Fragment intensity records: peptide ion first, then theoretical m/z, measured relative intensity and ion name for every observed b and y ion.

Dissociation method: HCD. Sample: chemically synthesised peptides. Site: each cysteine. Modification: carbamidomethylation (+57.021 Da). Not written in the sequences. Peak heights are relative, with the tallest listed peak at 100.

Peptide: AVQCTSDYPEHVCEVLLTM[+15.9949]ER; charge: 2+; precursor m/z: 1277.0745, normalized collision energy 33
171.113 19 b2+
175.119 100 y1+
299.171 73 b3+
304.162 27 y2+
778.413 25 y6+

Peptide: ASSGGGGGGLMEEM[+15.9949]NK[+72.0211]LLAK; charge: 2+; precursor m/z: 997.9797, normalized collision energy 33
147.113 54 y1+
159.076 11 b2+
218.150 100 y2+
331.234 85 y3+
360.151 3 b5+
417.173 4 b6+
444.318 59 y4+
474.194 6 b7+
531.216 5 b8+
588.237 12 b9+
644.434 18 y5+
701.321 17 b10+
758.477 27 y6+
776.324 7 b16++
832.362 7 b11+
875.429 4 y17++
905.512 24 y7+
1034.555 34 y8+
1163.598 58 y9+
1294.638 71 y10+
1407.722 15 y11+
1464.744 16 y12+
1521.765 14 y13+
1551.641 5 b16+
1578.787 9 y14+
1635.808 10 y15+
1692.829 4 y16+

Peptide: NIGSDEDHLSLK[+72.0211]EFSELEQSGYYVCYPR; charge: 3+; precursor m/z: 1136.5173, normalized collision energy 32
175.119 100 y1+
228.134 19 b2+
272.172 27 y2+
372.188 7 b4+
435.235 12 y3+
534.733 7 b10++
691.333 21 b12++
755.855 18 b13++
949.425 6 y15++
981.427 6 b9+
1013.946 5 y16++
1068.459 8 b10+
1077.482 11 y8+
1122.519 2 b19++
1166.035 7 b20++
1181.543 20 b11+
1407.143 11 b24++
1657.770 9 b14+
1873.845 4 b16+

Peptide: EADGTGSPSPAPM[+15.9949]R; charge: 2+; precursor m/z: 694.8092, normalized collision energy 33
175.119 10 y1+
201.087 7 b2+
316.114 3 b3+
322.154 1 y2+
373.135 3 b4+
386.195 8 y7++
419.207 28 y3+
429.711 2 y8++
474.183 3 b5+
490.244 2 y4+
531.205 1 b6+
587.297 35 y5+
618.237 4 b7+
674.329 9 y6+
771.382 100 y7+
858.414 20 y8+
915.435 39 y9+
970.411 1 b11+
1016.483 9 y10+
1073.504 9 y11+
1188.531 6 y12+

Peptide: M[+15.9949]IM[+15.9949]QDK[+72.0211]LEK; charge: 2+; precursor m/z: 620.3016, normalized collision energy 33
147.113 69 y1+
261.127 30 b2+
276.155 25 y2+
295.181 3 y4++
352.695 3 y5++
389.239 16 y3+
408.162 16 b3+
490.242 11 y7++
546.784 12 y8++
589.356 26 y4+
651.248 7 b5+
704.383 33 y5+
832.441 49 y6+
851.364 5 b6+
979.477 100 y7+
1092.561 11 y8+

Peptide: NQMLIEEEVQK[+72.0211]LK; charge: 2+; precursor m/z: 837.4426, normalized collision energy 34
147.113 14 y1+
243.109 100 b2+
260.197 5 y2+
374.149 64 b3+
460.313 21 y3+
487.233 13 b4+
588.372 15 y4+
687.440 13 y5+
780.421 3 y12++
816.483 11 y6+
945.525 16 y7+
1074.568 52 y8+
1187.652 47 y9+
1300.736 27 y10+
1431.776 16 y11+

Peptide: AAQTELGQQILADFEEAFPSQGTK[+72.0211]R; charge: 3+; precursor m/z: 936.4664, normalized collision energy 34
143.081 6 b2+
175.119 22 y1+
271.140 7 b3+
423.227 16 y7++
496.762 5 y8++
501.230 4 b5+
532.280 4 y9++
533.304 9 y4+
614.314 5 b6+
661.363 7 y5+
748.395 13 y6+
799.394 7 b8+
845.448 100 y7+
927.453 11 b9+
992.516 26 y8+
1040.537 11 b10+
1063.553 11 y9+
1153.621 5 b11+
1192.596 12 y10+
1339.685 5 b13+

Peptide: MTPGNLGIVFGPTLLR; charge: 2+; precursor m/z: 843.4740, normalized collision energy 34
175.119 15 y1+
233.095 5 b2+
288.203 3 y2+
401.287 2 y3+
599.388 9 y5+
614.297 1 b6+
656.409 35 y6+
727.430 8 y14++
803.477 55 y7+
902.546 69 y8+
1015.630 22 y9+
1072.651 100 y10+
1087.560 1 b11+
1185.735 22 y11+
1299.778 10 y12+
1356.800 12 y13+
1453.853 22 y14+

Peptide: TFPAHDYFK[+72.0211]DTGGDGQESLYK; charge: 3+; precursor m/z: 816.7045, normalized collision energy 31
147.113 100 y1+
249.123 35 b2+
310.176 47 y2+
346.176 2 b3+
423.260 3 y3+
490.219 2 b8++
510.292 26 y4+
527.246 12 y10++
554.272 11 b5+
577.770 7 y11++
639.335 31 y5+
669.299 8 b6+
698.314 5 b11++
735.341 10 y13++
767.393 2 y6+
808.876 22 y14++
824.415 18 y7+
832.362 8 b7+
841.360 6 b15++
905.389 2 b16++
939.442 28 y8+
979.431 16 b8+
996.463 25 y9+
1016.450 11 y17++
1051.969 7 y18++
1053.485 42 y10+
1069.969 6 b19++
1100.495 9 y19++
1154.532 41 y11+
1269.559 3 y12+
1294.574 9 b10+

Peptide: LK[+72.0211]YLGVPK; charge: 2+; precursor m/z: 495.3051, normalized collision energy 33
147.113 14 y1+
244.166 100 y2+
314.207 25 b2+
343.234 3 y3+
400.255 11 y4+
438.763 3 y7++
477.271 11 b3+
513.340 10 y5+
590.355 1 b4+
647.376 4 b5+
676.403 37 y6+
746.445 3 b6+
876.519 18 y7+

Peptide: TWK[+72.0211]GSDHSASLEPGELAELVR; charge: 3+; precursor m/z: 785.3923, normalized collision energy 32
175.119 48 y1+
274.187 7 y2+
288.134 25 b2+
294.179 4 y5++
387.271 9 y3+
415.243 8 y7++
486.215 6 b8++
488.250 10 b3+
492.280 41 y9++
516.314 6 y4+
521.733 1 b9++
565.249 11 b10++
587.351 34 y5+
686.312 7 b12++
692.378 3 y13++
700.435 7 y6+
735.894 25 y14++
829.478 4 y7+
884.390 6 b7+
884.413 2 b16++
886.499 26 y8+
933.963 15 y18++
983.552 100 y9+
1034.021 5 y19++
1042.459 3 b9+
1090.529 6 b20++
1112.595 11 y10+
1312.711 8 y12+
1371.618 26 b12+
1383.748 8 y13+

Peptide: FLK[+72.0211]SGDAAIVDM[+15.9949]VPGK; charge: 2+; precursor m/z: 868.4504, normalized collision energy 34
147.113 14 y1+
204.134 11 y2+
261.160 11 b2+
301.187 100 y3+
400.255 11 y4+
461.276 40 b3+
488.261 1 b9++
547.291 12 y5+
548.308 4 b4+
662.318 18 y6+
720.356 1 b6+
738.374 1 y14++
761.386 19 y7+
791.393 2 b7+
862.430 3 b8+
874.470 11 y8+
945.507 11 y9+
1016.544 8 y10+
1131.571 4 y11+
1188.593 16 y12+
1189.610 9 b11+
1275.625 18 y13+
1475.741 4 y14+